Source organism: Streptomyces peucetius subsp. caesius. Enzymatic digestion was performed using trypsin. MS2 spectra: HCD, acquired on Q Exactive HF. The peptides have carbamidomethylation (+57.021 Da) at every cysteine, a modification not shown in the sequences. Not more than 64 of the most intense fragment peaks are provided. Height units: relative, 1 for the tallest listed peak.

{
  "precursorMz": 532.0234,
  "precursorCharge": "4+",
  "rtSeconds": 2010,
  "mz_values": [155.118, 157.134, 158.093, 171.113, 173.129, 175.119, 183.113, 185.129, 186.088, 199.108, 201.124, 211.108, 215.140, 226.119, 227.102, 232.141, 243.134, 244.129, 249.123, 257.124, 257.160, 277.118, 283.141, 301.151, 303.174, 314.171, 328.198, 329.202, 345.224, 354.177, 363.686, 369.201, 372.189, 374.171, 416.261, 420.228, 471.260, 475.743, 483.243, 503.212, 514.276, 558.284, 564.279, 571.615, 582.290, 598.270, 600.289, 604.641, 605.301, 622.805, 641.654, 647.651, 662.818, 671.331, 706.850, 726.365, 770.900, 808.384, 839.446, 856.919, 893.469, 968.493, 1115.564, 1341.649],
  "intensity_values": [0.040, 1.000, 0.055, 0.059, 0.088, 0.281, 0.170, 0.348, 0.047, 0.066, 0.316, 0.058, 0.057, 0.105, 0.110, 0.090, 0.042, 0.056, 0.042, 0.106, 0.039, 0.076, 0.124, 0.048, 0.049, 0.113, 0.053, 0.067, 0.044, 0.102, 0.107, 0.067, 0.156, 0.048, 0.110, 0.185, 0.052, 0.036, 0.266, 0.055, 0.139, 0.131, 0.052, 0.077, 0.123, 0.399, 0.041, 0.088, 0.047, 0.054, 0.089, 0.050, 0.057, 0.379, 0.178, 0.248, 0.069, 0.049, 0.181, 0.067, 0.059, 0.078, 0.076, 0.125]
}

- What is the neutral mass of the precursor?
  With 1.00728 as the proton mass, (m/z − 1.00728) × 4 = 2124.064 Da.

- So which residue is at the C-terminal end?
  R (arginine).

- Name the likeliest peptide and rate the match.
  #1 AIEVGDKAPEFELKDNHGR - 99%

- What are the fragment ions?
  - 157.13: a2
- 158.09: y1-NH3
- 175.12: y1
- 185.13: b2
- 199.11: PE-CO internal
- 215.14: IE-CO internal
- 227.10: PE internal
- 232.14: y2
- 243.13: IE internal
- 244.13: DK internal
- 249.12: EF-CO internal
- 277.12: EF internal
- 301.15: GDK internal
- 314.17: b3
- 363.69: y6++
- 369.20: y3
- 372.19: GDKA internal
- 374.17: PEF internal
- 420.23: y7++
- 471.26: LKDN internal
- 475.74: y8-H2O++
- 483.24: y4
- 503.21: PEFE internal
- 558.28: y9++
- 571.62: y15+++
- 598.27: y5
- 604.64: y16+++
- 622.81: y10++
- 647.65: y17+++
- 662.82: y11-NH3++
- 671.33: y11++
- 706.85: y12++
- 726.37: y6
- 770.90: y13++
- 839.45: y7
- 856.92: y15++
- 968.49: y8
- 1115.56: y9
- 1341.65: y11

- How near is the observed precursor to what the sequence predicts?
  The calculated m/z is 532.0223, so the error is +2.1 ppm.

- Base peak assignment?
  m/z 157.134, ion a2, the first 2 residues (AI), charge 1+, minus CO.

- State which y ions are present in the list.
  y1, y2, y3, y4, y5, y6, y7, y8, y9, y10, y11, y12, y13, y15, y16 and y17.

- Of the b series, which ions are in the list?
  b2 and b3.